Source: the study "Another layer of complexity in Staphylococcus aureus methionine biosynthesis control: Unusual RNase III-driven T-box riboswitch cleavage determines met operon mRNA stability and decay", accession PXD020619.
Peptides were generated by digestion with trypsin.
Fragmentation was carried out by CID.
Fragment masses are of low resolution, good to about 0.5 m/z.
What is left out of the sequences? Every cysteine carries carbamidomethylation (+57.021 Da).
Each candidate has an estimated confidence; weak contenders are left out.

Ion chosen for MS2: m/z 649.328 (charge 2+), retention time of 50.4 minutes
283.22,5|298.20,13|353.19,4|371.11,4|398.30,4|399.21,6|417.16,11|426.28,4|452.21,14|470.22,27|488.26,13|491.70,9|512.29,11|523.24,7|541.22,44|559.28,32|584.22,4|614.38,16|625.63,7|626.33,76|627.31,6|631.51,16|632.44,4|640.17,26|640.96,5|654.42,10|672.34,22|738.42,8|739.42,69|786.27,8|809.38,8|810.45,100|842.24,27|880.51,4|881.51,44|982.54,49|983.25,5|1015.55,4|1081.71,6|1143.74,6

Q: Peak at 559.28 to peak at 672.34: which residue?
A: The two peaks differ by 113.06; this matches leucine or isoleucine (L/I), residue mass 113.08.

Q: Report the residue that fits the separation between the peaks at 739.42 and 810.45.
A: The separation is 71.03, consistent with alanine (A) at residue mass 71.04.

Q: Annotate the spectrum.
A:
y3 +GAK[Label:13C(6)15N(2)]: 283.22
y4 +D: 398.30
y5 +N: 512.29
y6 +N: 626.33
y7 +I: 739.42
y8 +A: 810.45
y9 +A: 881.51
y10 +T: 982.54
y10^2+: 491.70
y11 +V: 1081.71
b4: 417.16
b5 +A: 488.26
b6 +A: 559.28
b7 +I: 672.34
b10 +NND: 1015.55
b12 +GA: 1143.74
b3-H2O: 298.20
b4-H2O: 399.21
b5-H2O: 470.22
b7-H2O: 654.42
y11^2+ or b6-H2O: 541.22
precursor-H2O^2+: 640.17
y6 M+1: 627.31

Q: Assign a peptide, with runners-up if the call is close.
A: DTVTAAINNDGAK[Label:13C(6)15N(2)] (prob. 0.99)

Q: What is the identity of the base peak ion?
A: The signal at m/z 810.45 corresponds to y8, namely the last 8 residues (AINNDGAK), charge 1+.

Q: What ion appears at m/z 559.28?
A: Assignment for m/z 559.28: b6, i.e. the first 6 residues (DTVTAA), charge 1+.

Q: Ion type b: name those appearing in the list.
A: b4, b5, b6, b7, b10 and b12.

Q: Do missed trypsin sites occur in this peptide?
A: Zero.